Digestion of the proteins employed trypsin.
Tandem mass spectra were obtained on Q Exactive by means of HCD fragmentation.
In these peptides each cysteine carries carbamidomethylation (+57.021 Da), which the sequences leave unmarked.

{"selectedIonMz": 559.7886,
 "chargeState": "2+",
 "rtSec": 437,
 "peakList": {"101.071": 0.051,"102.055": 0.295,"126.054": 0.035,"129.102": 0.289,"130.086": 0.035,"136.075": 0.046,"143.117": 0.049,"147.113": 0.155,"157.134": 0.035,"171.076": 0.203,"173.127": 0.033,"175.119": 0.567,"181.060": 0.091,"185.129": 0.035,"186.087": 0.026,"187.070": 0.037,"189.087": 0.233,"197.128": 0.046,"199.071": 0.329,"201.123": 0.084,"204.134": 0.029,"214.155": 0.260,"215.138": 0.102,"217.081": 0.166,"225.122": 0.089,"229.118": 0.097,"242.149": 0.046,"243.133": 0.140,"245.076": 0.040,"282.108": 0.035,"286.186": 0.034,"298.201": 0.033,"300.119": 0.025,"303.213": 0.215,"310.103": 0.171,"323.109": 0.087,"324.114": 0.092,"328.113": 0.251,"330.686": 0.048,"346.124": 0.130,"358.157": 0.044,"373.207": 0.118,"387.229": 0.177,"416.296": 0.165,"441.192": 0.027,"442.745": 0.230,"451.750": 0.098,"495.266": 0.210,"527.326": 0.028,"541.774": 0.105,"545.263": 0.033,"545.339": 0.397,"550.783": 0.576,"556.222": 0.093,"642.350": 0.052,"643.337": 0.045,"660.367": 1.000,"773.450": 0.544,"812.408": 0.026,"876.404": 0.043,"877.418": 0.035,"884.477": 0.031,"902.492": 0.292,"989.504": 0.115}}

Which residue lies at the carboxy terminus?
That is arginine (R).

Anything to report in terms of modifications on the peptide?
None to report.

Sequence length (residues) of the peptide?
9 residues long.

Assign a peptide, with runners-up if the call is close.
1) ESELDEIKR 0.99

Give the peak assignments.
102.06 = a1, 175.12 = y1, 189.09 = a2, 199.07 = b2-H2O, 201.12 = internal-LD-CO, 215.14 = internal-EL-CO, 217.08 = b2, 225.12 = internal-EL-H2O, 229.12 = internal-LD, 243.13 = internal-EL, 245.08 = internal-DE, 286.19 = y2-NH3, 303.21 = y2, 328.11 = b3-H2O, 330.69 = y5++, 346.12 = b3, 387.23 = y6++, 416.30 = y3, 442.75 = y7-H2O++, 451.75 = y7++, 495.27 = y8++, 527.33 = y4-H2O, 545.34 = y4, 550.78 = prec-H2O++, 556.22 = b5-H2O, 642.35 = y5-H2O, 643.34 = y5-NH3, 660.37 = y5, 773.45 = y6, 884.48 = y7-H2O, 902.49 = y7